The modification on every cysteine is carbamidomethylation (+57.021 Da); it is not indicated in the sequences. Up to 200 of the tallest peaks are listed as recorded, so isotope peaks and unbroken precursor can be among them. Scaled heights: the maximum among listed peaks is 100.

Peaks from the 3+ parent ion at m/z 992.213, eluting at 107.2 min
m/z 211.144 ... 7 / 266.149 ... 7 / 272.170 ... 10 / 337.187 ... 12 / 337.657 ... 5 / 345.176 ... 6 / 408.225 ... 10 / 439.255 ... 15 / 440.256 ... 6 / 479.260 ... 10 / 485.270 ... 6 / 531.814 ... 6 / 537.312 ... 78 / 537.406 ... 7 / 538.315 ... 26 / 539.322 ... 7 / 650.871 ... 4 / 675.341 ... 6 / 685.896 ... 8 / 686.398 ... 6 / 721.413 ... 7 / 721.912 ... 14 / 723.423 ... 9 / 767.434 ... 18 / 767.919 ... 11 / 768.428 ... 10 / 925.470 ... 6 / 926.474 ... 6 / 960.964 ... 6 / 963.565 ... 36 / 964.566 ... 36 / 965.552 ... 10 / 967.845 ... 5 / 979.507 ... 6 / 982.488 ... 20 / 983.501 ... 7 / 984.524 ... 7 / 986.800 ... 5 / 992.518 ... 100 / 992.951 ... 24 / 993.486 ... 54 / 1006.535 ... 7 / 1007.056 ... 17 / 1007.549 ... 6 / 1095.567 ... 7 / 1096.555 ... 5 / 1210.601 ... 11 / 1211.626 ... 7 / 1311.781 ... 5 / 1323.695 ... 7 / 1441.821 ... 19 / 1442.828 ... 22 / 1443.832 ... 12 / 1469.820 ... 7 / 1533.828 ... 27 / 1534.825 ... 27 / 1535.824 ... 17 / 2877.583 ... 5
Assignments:
y2 +PR: 272.170
y5 +PPA: 537.312
y7 +SV: 723.423
y9 +SD: 925.470
y10 +G: 982.488
y11 +L: 1095.567
y12 +D: 1210.601
y13 +L: 1323.695
y15 +PL: 1533.828
y21^2: 1006.535
b9: 767.434
b11 +PV: 963.565
b16^2: 685.896
b17 +A: 1441.821
b17^2: 721.413
b5-17: 408.225
internal PL: 211.144
internal PPA: 266.149
internal PPAA: 337.187
internal PLLD: 439.255
internal PPAAAA: 479.260
internal PLLD 13C: 440.256
y5 13C: 538.315
y5 13C2: 539.322
b16^2 13C: 686.398
y9 13C: 926.474
b11 13C: 964.566
b17 13C: 1442.828
b17 13C2: 1443.832
y15 13C: 1534.825
y15 13C2: 1535.824
Peptide: KPAAGLSAAPVPPAAAAPLLDLGSDSVPPAPR
ID confidence: good
Mods: none
Matched intensity: 59%
Protein: Reticulon (Rtn4, A0A9J7J7W4)
Species: Cricetulus griseus
Neutral mass: 2973.617 Da

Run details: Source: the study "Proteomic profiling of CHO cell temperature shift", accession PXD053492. The sample originates from Cricetulus griseus. The study asks how lowering culture temperature changes the proteome of a monoclonal antibody-producing CHO-K1 cell line. Shake-flask cultures were grown at 37 °C, and after 48 h some flasks were shifted to 31 °C while the others stayed at 37 °C. Cells were sampled for label-free LC-MS/MS proteomics. Sample conditions: strain: CHO-K1 (monoclonal antibody producing); material: cells; medium: SFM-II; treatment: 37 °C (no shift). The peptides come from proteins digested with trypsin. Peptides were fragmented with HCD and the spectra were recorded on Orbitrap Eclipse.